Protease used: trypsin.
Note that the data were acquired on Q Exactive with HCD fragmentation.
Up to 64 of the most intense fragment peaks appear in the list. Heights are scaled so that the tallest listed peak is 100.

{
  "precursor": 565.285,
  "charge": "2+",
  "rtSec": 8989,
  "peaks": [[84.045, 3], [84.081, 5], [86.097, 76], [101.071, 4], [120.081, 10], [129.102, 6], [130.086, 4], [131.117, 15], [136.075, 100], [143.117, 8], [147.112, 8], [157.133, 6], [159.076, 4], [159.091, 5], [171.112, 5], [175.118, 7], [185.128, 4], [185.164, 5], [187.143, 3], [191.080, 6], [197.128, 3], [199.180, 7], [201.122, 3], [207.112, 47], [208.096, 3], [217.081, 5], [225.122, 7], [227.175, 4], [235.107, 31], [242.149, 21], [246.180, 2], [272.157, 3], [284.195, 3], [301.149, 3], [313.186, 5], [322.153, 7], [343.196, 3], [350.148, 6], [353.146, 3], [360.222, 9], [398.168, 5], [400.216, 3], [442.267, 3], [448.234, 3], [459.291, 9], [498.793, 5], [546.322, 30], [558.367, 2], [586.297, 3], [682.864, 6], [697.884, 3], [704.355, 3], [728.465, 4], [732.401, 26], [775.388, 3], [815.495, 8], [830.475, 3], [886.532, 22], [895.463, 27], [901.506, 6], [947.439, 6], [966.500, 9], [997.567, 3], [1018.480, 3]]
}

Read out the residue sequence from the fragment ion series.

Precursor record: m/z 565.285 | charge 2+ | neutral mass 1128.555 Da.

y ladder, read from the C-terminal end, beginning with water plus a proton (19.018):
y1 147.112: +128.094 = K
y2 246.180: +99.068 = V
y3 360.222: +114.042 = N
y4 459.291: +99.069 = V
y5 546.322: +87.031 = S
y6 732.401: +186.079 = W
y7 895.463: +163.062 = Y
y8 966.500: +71.037 = A
From: last y ion; to: whole peptide (MH+); difference: 163.06 = Y

b ladder, read from the N-terminal end, beginning with a proton (1.007):
b2 235.107: +234.100 = a gap that fits A + Y, or F + S, or H + P (order open)
b3 398.168: +163.061 = Y

Match: YAYWSVNVK, calculated mass 1128.560 Da.

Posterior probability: 99%
Assignments: 84.081 -> immonium K-17, 129.102 -> y1-18, 130.086 -> y1-17, 136.075 -> immonium Y, 147.112 -> y1, 159.091 -> immonium W, 207.112 -> a2, 235.107 -> b2, 246.180 -> y2, 301.149 -> int SVN, 322.153 -> int YW-28, 343.196 -> y3-17, 350.148 -> int YW, 360.222 -> y3, 398.168 -> b3, 442.267 -> y4-17, 448.234 -> y7^2, 459.291 -> y4, 546.322 -> y5, 732.401 -> y6, 895.463 -> y7, 966.500 -> y8
Looks chimeric with: LQASGLVQALK (2+), giving 242.149 -> b2, 313.186 -> b3, 400.216 -> b4, 728.465 -> y7, 815.495 -> y8, 886.532 -> y9